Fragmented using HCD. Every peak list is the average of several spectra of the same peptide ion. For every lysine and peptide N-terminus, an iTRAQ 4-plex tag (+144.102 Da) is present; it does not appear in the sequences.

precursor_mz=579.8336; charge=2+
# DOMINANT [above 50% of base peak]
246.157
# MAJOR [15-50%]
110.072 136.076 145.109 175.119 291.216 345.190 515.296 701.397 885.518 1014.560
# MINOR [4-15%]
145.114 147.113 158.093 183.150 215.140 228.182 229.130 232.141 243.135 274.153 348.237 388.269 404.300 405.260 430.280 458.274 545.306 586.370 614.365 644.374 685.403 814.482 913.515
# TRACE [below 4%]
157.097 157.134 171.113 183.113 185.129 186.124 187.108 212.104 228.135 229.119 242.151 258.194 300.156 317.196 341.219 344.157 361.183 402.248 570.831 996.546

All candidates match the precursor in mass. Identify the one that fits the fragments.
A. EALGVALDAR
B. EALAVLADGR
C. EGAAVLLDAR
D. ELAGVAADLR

Which one? A, EALGVALDAR. How many b and y ions does each candidate match? 15 for A, 8 for B, 7 for C and 10 for D.

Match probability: 99%
Annotated peaks:
ion	m/z
cleaved tag	145.109
int. GV	157.097
int. AL-CO	157.134
y1-NH3+	158.093
int. LG	171.113
y1+	175.119
int. AL	185.129
int. GVA	228.135
int. LD	229.119
y2-NH3+	229.130
int. ALG	242.151
y2+	246.157
b1+	274.153
int. ALD	300.156
a2+	317.196
int. ALGV	341.219
y3-NH3+	344.157
b2+	345.190
y3+	361.183
a3+	430.280
b3+	458.274
b4+	515.296
y5+	545.306
p-H2O++	570.831
a5+	586.370
b5+	614.365
y6+	644.374
b6+	685.403
y7+	701.397
y8+	814.482
y9+	885.518
b8+	913.515